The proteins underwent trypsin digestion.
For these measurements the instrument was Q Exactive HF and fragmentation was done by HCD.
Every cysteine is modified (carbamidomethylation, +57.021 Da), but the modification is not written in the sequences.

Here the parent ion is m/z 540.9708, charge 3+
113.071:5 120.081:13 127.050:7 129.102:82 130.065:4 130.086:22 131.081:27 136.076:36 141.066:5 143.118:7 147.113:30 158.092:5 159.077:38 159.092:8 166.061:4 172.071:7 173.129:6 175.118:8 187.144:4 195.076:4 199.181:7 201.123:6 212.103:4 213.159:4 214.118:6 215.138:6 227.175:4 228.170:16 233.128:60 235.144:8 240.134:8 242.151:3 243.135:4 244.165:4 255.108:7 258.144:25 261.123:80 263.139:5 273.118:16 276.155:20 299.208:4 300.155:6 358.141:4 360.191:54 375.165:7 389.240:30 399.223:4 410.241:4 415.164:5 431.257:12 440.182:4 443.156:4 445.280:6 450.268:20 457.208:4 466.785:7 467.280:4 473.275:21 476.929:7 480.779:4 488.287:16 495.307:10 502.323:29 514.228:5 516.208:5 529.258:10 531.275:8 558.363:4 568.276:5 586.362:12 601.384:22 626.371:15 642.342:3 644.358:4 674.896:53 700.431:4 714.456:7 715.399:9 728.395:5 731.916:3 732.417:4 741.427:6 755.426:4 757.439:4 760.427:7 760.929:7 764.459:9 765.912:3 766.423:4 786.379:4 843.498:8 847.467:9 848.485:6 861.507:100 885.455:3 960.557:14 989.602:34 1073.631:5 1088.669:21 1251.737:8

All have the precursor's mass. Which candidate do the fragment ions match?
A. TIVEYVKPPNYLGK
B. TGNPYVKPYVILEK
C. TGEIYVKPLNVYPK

Choose B, TGNPYVKPYVILEK.

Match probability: 99%
What each peak is: 147.11 -> y1 +K, 276.16 -> y2 +E, 389.24 -> y3 +L, 502.32 -> y4 +I, 764.46 -> y6 +YV, 861.51 -> y7 +P, 431.26 -> y7++, 989.60 -> y8 +K, 495.31 -> y8++, 1088.67 -> y9 +V, 1251.74 -> y10 +Y, 626.37 -> y10++, 674.90 -> y11++ +P, 450.27 -> y11+++, 731.92 -> y12++ +N, 760.43 -> y13++ +G, 159.08 -> b2 +TG, 273.12 -> b3 +N, 129.10 -> y1-H2O, 130.09 -> y1-NH3, 258.14 -> y2-H2O, 843.50 -> y7-H2O, 141.07 -> b2-H2O, 255.11 -> b3-H2O, 516.21 -> b5-NH3, 131.08 -> a2, 172.07 -> internal GN, 199.18 -> internal IL-CO, 212.10 -> internal NP, 213.16 -> internal VI, 215.14 -> internal LE-CO, 227.18 -> internal IL, 228.17 -> internal VK, 233.13 -> internal PY-CO, 235.14 -> internal YV-CO, 243.14 -> internal LE, 261.12 -> internal PY, 263.14 -> internal YV, 360.19 -> internal PYV, 375.17 -> internal NPY, 473.28 -> internal PYVI, 488.29 -> internal PYVK, 586.36 -> internal PYVIL, 715.40 -> internal PYVILE, 136.08 -> imm. Y, 732.42 -> y12++ isotope, 760.93 -> y13++ isotope